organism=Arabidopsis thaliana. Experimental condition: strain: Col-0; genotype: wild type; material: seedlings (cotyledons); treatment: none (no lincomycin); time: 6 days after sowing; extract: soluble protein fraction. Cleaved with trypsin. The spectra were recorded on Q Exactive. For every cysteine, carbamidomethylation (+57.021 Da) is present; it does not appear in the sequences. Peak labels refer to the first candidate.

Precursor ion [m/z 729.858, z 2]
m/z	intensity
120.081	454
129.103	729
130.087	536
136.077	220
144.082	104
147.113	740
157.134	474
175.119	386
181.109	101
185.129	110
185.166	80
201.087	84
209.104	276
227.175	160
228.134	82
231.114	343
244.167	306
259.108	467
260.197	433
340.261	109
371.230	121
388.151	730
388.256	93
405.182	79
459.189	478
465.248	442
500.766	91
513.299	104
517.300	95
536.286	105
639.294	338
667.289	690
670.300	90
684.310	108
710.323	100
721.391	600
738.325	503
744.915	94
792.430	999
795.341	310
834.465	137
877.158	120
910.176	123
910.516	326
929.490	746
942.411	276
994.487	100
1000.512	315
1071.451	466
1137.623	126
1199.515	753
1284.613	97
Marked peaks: 147.113 y1 +K; 260.197 y2 +L; 388.256 y3 +Q; 517.300 y4 +E; 721.391 y6 +GF; 792.430 y7 +A; 929.490 y8 +H; 465.248 y8^2; 1000.512 y9 +A; 500.766 y9^2; 536.286 y10^2 +A; 259.108 b2 +[Glu->pyro-Glu]-EF; 388.151 b3 +E; 459.189 b4 +A; 667.289 b6 +AH; 738.325 b7 +A; 795.341 b8 +G; 942.411 b9 +F; 1071.451 b10 +E; 1199.515 b11 +Q; 129.103 y1-H2O; 130.087 y1-NH3; 371.230 y3-NH3; 231.114 a2; 639.294 a6; 710.323 a7; 181.109 int AH-CO; 201.087 int EA; 209.104 int AH; 120.081 F immonium
Top hit: [Glu->pyro-Glu]-EFEAAHAGFEQLK
Confidence: 75%
Observed mass: 1457.701 Da